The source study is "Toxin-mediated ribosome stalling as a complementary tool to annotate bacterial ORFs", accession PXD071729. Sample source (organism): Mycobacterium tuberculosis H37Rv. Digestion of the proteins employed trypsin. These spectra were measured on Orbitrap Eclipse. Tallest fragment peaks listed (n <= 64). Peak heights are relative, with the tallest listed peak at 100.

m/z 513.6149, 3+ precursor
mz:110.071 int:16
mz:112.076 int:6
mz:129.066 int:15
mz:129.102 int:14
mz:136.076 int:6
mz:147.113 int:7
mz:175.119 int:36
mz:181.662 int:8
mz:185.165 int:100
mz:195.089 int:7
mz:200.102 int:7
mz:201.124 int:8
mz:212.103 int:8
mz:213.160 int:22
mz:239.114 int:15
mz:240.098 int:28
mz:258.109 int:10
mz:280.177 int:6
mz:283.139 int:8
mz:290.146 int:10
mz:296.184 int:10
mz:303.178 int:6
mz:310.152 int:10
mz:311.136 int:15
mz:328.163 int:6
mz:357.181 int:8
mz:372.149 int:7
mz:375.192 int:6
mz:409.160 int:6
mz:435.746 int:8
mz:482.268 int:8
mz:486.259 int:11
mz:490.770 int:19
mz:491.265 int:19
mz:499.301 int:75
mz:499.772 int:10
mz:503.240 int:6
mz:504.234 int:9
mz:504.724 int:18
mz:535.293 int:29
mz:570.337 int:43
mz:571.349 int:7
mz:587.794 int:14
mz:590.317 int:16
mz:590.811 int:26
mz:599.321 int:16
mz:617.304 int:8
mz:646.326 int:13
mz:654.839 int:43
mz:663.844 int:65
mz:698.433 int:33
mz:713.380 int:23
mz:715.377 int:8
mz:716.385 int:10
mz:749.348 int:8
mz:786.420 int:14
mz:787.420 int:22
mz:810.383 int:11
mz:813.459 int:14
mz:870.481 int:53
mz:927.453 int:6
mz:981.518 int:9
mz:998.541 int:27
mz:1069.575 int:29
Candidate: LVEQAQGDKAPVQR 99%
Chemical formula: C65H111N21O22; Cleavages seen: 12 of 13; Source protein: Probable copper-exporting P-type ATPase V (ctpV, P9WPS3); Location: 357-370; Measured neutral mass: 1537.823 Da; Order not shown by the fragments: P11-V12
Marked peaks: 175.12 y1; 185.17 a2; 200.10 int QA; 213.16 b2; 240.10 int EQ-18; 258.11 int EQ; 303.18 y2; 328.16 int QAQ; 357.18 int VEQ; 372.15 int AQGD; 435.75 y8^2; 482.27 y4-17; 490.77 y9-18^2; 491.27 y9-17^2; 499.30 y4; 499.77 y9^2; 535.29 y10^2; 570.34 y5; 590.32 y11-18^2; 590.81 y11-17^2; 599.32 y11^2; 654.84 y12-18^2; 663.84 y12^2; 698.43 y6; 713.38 y13^2; 813.46 y7; 870.48 y8; 981.52 y9-17; 998.54 y9; 1069.58 y10